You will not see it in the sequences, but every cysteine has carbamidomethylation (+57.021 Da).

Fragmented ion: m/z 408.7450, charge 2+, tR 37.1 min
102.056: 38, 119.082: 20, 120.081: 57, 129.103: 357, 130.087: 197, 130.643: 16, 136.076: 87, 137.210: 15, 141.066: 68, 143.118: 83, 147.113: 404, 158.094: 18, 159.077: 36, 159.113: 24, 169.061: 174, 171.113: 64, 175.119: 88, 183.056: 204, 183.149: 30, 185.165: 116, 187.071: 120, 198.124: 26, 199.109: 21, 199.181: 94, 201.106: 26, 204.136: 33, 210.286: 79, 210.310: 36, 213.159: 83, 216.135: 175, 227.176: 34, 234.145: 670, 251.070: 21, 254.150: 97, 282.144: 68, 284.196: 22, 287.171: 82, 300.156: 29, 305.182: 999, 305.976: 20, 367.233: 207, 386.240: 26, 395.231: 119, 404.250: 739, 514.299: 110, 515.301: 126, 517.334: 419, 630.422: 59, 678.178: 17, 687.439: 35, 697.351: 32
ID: EGLLVASK
ID confidence: 0.99
Molecular formula: C36H65N9O12
Precursor error: +0.2 ppm
Explained intensity: 78%
Bonds covered: 7 of 7
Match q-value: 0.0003
Measured neutral mass: 815.475 Da
Labelled peaks:
mz,ion
305.182,y3
404.250,y4
234.145,y2
517.334,y5
147.113,y1
129.103,y1-H2O
130.087,y1-NH3
216.135,y2-H2O
169.061,b2-H2O
187.071,b2
395.231,b4-H2O
185.165,internal LV-CO
199.181,internal LL-CO
143.118,internal GL-CO
213.159,internal LV
287.171,y3-H2O
282.144,b3-H2O
171.113,internal GL
630.422,y6
102.056,a1
159.077,a2
687.439,y7
227.176,internal LL
300.156,b3
386.240,y4-H2O
284.196,internal GLL

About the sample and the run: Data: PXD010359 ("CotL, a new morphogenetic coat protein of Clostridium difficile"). The analysed material came from Clostridioides difficile 630. The study characterises CotL, a spore coat protein of Clostridioides difficile needed for assembly of the spore coat and exosporium. Shotgun proteomics of purified spores was used to identify spore proteins. Only one run, from strain 630 spores, is deposited here. Recorded for this sample: strain: 630; material: spores; extract: total spore proteins, urea 8 M. The enzyme used for digestion was trypsin. Spectra from Q Exactive HF, fragmentation method HCD.